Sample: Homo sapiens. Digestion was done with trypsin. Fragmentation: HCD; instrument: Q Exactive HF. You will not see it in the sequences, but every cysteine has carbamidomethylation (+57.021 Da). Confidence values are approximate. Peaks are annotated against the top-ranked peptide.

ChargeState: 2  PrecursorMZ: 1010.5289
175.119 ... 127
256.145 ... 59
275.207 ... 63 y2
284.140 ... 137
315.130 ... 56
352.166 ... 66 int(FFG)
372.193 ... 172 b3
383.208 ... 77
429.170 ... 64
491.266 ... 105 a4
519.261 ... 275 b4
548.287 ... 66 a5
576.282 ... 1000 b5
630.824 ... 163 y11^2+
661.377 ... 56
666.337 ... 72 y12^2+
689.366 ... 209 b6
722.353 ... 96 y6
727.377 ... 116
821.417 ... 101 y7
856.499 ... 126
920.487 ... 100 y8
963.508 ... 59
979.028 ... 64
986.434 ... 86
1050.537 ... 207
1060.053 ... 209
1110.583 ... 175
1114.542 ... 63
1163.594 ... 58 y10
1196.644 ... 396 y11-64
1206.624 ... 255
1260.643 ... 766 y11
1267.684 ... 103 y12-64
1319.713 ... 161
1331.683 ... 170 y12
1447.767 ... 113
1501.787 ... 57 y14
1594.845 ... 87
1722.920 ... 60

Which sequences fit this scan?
{"[Gln->pyro-Glu]-QIFFGLAPGWVVNM[Oxidation]ADKK": "99%"}